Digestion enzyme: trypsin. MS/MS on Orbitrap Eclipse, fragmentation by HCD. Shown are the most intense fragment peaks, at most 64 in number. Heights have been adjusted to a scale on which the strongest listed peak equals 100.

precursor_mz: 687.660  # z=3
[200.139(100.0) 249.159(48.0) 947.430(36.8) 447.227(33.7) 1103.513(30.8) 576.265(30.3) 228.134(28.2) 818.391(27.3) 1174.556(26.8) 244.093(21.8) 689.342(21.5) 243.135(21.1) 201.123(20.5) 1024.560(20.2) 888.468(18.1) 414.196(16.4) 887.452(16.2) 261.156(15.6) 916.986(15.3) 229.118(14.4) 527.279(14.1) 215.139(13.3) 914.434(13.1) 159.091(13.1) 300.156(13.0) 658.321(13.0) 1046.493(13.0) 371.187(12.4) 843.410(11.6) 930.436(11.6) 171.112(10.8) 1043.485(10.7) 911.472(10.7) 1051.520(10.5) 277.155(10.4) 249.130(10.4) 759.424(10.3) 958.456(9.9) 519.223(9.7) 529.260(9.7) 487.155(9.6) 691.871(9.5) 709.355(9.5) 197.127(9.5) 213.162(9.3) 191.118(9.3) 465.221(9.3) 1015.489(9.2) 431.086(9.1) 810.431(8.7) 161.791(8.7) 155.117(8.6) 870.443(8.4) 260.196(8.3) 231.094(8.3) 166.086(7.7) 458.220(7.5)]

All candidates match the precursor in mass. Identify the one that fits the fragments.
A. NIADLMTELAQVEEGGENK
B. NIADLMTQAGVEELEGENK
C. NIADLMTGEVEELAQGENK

It is B, NIADLMTQAGVEELEGENK. The b and y ions that match come to 6 for A, 15 for B and 6 for C.

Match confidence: 99%
Assigned peaks: 200.139 a2; 201.123 internal DL-CO; 215.139 internal EL-CO; 228.134 b2; 229.118 internal DL; 243.135 internal EL; 244.093 internal EN; 261.156 y2; 300.156 internal IAD; 414.196 b4; 447.227 y4; 465.221 y8-H2O^2; 527.279 b5; 576.265 y5; 658.321 b6; 689.342 y6; 818.391 y7; 947.430 y8; 958.456 b9; 1015.489 b10; 1046.493 y9; 1103.513 y10; 1174.556 y11